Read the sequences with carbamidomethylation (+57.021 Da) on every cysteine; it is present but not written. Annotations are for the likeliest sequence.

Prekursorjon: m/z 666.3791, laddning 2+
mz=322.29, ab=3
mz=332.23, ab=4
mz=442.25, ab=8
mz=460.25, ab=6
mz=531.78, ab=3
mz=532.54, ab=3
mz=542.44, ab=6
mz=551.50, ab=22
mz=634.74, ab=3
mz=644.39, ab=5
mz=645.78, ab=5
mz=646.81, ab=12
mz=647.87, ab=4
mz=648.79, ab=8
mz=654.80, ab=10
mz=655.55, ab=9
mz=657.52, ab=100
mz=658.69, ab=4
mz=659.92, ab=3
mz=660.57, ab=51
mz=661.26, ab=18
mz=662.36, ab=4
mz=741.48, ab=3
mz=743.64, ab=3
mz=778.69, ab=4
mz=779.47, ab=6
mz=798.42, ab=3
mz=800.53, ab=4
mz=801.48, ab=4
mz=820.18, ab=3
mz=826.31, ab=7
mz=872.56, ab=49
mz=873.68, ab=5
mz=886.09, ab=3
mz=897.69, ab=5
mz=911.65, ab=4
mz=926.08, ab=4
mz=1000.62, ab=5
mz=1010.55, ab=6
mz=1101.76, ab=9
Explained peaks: 322.29 y2 +FR | 872.56 y7 | 1000.62 y8 +Q | 1101.76 y9 +T | 551.50 y9++ | 332.23 b3 +VMT | 460.25 b4 +Q | 1010.55 b9 | 644.39 y5-H2O | 442.25 b4-H2O | 657.52 prec-H2O++ | 873.68 y7 M+1
Best candidate: VMTQPINLIFR
Certainty: 0.99
Runners-up: none in contention
Elemental formula: C61H102N16O15S | Theoretical neutral mass: 1330.7431 Da | Mass error: +0.4 ppm | Intensity explained: 53% | Bond coverage: 4 of 10 | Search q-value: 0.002 | Precursor neutral mass: 1330.744 Da

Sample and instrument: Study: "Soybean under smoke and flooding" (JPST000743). Conditions of this sample: organism: Glycine max. The enzyme used for digestion was trypsin. These spectra were measured on LTQ Orbitrap. MS2 resolution: low (0.5 m/z tolerance).